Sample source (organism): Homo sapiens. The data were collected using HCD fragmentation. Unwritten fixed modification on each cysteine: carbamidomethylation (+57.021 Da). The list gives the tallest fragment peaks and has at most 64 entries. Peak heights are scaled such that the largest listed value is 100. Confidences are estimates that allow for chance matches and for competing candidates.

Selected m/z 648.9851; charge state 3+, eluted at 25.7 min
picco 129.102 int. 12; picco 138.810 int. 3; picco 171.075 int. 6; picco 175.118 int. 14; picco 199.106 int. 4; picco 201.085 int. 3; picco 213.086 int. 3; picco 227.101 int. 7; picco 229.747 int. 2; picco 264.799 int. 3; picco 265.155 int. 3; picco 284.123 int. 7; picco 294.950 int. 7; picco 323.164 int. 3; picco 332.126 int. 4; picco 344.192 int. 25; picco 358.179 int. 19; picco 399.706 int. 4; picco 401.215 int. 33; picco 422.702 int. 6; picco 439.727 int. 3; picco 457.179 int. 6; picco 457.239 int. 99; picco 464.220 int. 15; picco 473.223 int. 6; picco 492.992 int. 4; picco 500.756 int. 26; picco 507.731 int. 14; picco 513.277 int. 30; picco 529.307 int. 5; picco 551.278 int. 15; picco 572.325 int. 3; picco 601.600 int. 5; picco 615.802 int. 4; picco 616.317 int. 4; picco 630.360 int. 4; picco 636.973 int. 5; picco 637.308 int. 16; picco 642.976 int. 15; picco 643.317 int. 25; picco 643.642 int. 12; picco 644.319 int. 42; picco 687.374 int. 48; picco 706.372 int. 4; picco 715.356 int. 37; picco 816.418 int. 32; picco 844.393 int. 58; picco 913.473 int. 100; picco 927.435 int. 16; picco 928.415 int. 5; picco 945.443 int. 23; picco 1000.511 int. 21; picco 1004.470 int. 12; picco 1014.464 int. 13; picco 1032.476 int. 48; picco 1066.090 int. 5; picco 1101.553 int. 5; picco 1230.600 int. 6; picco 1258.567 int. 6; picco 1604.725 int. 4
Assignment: RDIQMAETSPEGTKPER (confident, 99%)
Elemental formula: C79H133N25O30S
Calculated monoisotopic mass: 1943.9371 Da
Backbone bonds with an ion: 12 of 16
From protein: ATPase MORC2 (MORC2, Q9Y6X9)
Location: 221-237
Marked peaks: y1 (175.118) | y3 (401.215) | y4 (529.307) | y4^2+ (265.155) | y5 (630.360) | y6 (687.374) | y6^2+ (344.192) | y7 (816.418) | y8 (913.473) | y8^2+ (457.239) | y9 (1000.511) | y9^2+ (500.756) | y10 (1101.553) | y10^2+ (551.278) | y11 (1230.600) | y11^2+ (615.802) | b4 (513.277) | b5 (644.319) | b6 (715.356) | b6^2+ (358.179) | b7 (844.393) | b7^2+ (422.702) | b8 (945.443) | b8^2+ (473.223) | b9 (1032.476) | b11 (1258.567) | y7-18^2+ (399.706) | b8-18 (927.435) | b8-17 (928.415) | b8-18^2+ (464.220) | b9-18 (1014.464) | b9-18^2+ (507.731) | precursor-18^3+ (642.976) | precursor-17^3+ (643.317) | int PE-28 (199.106) | int AE (201.085) | int PE (227.101) | int PEG (284.123) | int MAE (332.126)